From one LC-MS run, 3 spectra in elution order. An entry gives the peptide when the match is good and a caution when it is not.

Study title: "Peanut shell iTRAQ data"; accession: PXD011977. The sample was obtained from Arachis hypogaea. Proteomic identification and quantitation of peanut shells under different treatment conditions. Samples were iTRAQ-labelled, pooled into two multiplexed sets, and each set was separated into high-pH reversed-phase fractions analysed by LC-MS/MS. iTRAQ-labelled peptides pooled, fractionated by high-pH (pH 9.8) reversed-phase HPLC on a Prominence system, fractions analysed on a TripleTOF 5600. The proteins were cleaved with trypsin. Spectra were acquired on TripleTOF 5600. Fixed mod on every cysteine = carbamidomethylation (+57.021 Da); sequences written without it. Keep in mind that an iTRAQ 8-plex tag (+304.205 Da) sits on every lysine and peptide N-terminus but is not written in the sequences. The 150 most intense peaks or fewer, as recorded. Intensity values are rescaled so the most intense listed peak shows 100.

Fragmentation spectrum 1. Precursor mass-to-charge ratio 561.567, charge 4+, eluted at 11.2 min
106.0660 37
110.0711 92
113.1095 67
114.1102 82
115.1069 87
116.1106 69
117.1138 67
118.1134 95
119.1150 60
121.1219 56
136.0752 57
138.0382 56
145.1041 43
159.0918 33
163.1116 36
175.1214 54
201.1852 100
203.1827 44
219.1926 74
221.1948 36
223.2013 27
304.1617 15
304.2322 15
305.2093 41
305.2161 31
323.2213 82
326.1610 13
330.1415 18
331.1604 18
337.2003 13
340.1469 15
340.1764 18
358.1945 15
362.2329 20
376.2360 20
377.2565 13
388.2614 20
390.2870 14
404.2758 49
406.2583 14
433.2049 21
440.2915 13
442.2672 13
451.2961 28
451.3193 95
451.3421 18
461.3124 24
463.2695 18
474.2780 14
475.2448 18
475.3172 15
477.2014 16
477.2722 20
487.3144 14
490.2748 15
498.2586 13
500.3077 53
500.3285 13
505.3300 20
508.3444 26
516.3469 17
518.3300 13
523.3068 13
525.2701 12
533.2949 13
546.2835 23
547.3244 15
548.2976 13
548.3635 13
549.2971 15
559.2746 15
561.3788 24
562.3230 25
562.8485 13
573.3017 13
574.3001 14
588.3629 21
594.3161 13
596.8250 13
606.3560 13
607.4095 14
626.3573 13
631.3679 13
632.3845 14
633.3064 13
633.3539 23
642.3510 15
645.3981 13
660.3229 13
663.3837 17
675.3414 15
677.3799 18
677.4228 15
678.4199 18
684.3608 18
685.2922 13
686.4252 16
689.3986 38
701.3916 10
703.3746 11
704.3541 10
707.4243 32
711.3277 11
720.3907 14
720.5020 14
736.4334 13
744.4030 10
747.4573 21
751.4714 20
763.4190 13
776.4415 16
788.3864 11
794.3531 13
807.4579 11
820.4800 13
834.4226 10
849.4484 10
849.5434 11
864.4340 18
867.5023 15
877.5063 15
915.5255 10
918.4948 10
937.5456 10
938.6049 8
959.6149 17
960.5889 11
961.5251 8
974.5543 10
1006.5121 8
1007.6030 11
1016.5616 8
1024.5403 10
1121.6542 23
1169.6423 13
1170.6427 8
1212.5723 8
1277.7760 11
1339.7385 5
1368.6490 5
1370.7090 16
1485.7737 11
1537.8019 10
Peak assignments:
y1 +K: 451.3193
y2 +P: 548.3635
y4^2 +AR: 388.2614
y6 +QG: 960.5889
y14^2: 918.4948
b1 +T: 406.2583
b2 +V: 505.3300
b4 +TA: 677.4228
b12: 1537.8019
b2-H2O: 487.3144
b3-H2O: 588.3629
Y immonium: 136.0752
W immonium: 159.0918
intact tag: 305.2161
reporter: 113.1095
reporter: 114.1102
reporter: 115.1069
reporter: 116.1106
reporter: 117.1138
reporter: 118.1134
reporter: 119.1150
reporter: 121.1219
b4 13C: 678.4199
First choice: TVTAPTYGWQGARPK via the M+2 peak (very low)

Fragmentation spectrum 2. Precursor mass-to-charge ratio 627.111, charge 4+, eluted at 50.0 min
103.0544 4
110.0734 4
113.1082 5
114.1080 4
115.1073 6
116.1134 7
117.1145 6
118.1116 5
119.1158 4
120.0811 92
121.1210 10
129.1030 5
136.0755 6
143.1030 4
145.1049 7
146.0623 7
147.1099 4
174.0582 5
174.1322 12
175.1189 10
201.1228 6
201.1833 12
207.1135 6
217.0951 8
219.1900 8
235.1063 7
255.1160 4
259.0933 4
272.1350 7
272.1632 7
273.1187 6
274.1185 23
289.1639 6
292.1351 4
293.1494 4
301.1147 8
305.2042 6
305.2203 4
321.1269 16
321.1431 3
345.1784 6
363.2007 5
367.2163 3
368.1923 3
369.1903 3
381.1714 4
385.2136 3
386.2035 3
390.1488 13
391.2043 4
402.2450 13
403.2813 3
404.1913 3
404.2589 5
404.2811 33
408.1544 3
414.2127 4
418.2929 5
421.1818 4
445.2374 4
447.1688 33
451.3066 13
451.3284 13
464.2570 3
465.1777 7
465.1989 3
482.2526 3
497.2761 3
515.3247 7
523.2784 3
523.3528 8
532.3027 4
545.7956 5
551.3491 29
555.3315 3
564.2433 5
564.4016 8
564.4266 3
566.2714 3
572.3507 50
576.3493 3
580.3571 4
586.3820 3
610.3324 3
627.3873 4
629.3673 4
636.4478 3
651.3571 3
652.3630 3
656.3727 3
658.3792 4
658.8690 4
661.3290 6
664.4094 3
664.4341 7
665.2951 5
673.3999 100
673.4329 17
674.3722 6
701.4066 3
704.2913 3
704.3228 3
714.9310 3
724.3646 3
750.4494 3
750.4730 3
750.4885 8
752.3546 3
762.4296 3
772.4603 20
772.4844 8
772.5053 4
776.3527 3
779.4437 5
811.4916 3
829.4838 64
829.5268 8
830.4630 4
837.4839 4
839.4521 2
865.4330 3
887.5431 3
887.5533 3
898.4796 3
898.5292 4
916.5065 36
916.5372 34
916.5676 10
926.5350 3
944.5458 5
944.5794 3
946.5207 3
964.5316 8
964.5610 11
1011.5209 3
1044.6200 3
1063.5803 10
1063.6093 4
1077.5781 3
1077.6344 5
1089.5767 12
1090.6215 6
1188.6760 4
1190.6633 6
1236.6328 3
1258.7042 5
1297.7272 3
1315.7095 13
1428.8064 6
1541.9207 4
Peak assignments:
y2 +IK: 564.4016
y3 +W: 750.4885
y4 +H: 887.5431
y5 +G: 944.5458
y8 +NTV: 1258.7042
y9^2 +G: 658.3792
y10 +I: 1428.8064
y11 +L: 1541.9207
y16^3: 701.4066
b1 +V: 404.2811
b2 +F: 551.3491
b3 +I: 664.4341
b6 +N(+0.98)GQ: 964.5316
b7 +L: 1077.6344
y9-H2O: 1297.7272
b4-NH3: 762.4296
b6-H2O: 946.5207
a2: 523.3528
a3: 636.4478
H immonium: 110.0734
reporter: 113.1082
reporter: 114.1080
reporter: 115.1073
reporter: 116.1134
reporter: 117.1145
reporter: 118.1116
reporter: 119.1158
reporter: 121.1210
First choice: VFIN(+0.98)GQLIGNTVGHWIK (moderate)

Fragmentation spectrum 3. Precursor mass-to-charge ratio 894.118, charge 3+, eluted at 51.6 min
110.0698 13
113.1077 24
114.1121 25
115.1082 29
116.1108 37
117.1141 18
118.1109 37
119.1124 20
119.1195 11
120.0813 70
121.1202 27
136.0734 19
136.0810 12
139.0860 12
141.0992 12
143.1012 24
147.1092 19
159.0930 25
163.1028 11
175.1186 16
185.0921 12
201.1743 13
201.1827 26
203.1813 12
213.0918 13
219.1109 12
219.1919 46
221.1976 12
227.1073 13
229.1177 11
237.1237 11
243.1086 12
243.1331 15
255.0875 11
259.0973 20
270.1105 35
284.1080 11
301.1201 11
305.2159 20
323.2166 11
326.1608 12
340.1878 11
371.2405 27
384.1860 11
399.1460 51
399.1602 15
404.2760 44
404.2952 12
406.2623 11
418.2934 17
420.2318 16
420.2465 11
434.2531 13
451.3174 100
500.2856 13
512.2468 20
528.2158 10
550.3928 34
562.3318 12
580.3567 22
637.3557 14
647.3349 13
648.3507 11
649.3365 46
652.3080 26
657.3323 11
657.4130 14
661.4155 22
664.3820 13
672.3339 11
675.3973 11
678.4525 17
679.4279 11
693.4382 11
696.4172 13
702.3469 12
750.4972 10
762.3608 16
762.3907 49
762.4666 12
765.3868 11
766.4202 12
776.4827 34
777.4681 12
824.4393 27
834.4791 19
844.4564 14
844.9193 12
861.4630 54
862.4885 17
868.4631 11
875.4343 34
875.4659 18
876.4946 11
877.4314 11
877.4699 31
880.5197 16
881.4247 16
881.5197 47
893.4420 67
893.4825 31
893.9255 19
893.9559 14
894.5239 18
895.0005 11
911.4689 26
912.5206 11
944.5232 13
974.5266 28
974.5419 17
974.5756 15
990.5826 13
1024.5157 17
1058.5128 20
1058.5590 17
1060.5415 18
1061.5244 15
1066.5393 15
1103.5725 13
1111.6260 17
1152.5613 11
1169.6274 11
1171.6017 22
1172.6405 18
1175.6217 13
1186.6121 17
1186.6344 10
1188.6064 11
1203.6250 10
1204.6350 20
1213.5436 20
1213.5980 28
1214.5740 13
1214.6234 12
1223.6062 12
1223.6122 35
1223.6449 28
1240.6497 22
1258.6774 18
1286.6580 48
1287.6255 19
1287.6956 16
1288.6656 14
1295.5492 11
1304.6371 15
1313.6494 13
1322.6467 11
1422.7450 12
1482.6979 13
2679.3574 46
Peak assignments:
y1 +R: 175.1186
y3 +PV: 371.2405
y4 +E: 500.2856
y7 +N(-17.03)FH: 881.4247
y9 +FW: 1214.5740
y10 +V: 1313.6494
y10^2: 657.3323
b1 +D: 420.2318
b5: 762.3907
b6 +V: 861.4630
b7 +I: 974.5419
b8 +E: 1103.5725
b9 +T: 1204.6350
b9-H2O: 1186.6121
H immonium: 110.0698
Y immonium: 136.0734
W immonium: 159.0930
reporter: 113.1077
reporter: 114.1121
reporter: 115.1082
reporter: 116.1108
reporter: 117.1141
reporter: 118.1109
reporter: 119.1124
reporter: 119.1195
reporter: 121.1202
First choice: DGGLDVIETYVFWN(-17.03)FHEPVR (moderate)